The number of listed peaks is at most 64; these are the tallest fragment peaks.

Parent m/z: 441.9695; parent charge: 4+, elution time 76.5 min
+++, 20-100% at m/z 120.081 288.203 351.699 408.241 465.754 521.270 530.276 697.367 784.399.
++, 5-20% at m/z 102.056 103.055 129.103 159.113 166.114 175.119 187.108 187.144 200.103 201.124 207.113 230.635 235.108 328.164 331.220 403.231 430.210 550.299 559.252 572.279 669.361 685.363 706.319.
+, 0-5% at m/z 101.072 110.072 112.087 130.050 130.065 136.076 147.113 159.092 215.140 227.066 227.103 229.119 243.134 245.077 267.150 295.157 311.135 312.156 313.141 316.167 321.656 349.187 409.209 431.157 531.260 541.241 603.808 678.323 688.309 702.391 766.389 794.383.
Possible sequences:
1. KWDEFEDILEERR - confident
Calculated mass: 1763.8479 Da
Precursor error: +0.6 ppm
Matched intensity: 58%
Organism: Homo sapiens
Stretches of unproven order: K1-D3
Assigned peaks: 120.081 -> immonium F, 465.754 -> y7++, 408.241 -> y6++, 521.270 -> y8-H2O++, 530.276 -> y8++, 351.699 -> y5++, 102.056 -> immonium E, 175.119 -> y1, 201.124 -> int. DI-CO, 559.252 -> b4, 572.279 -> y4-NH3, 230.635 -> y3++, 685.363 -> y5-NH3, 706.319 -> b5, 430.210 -> b3, 331.220 -> y2, 166.114 -> y2++, 215.140 -> int. LE-CO, 229.119 -> int. DI, 245.077 -> int. DE, 431.157 -> int. WDE, 295.157 -> y4++, 243.134 -> int. LE, 541.241 -> b4-H2O, 678.323 -> a5, 531.260 -> a4, 603.808 -> y9++, 159.092 -> immonium W, 688.309 -> b5-H2O, 112.087 -> immonium R-NH3, 702.391 -> y5, 227.066 -> int. DE-H2O

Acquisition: Derived from Homo sapiens. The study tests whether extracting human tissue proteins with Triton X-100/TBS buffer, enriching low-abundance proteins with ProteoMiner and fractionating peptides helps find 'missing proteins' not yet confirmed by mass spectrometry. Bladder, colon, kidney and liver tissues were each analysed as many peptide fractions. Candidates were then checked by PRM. Sample details: material: bladder tissue; method: LC-MS/MS, Q Exactive HF. Cleaved with trypsin. Fragmentation | HCD.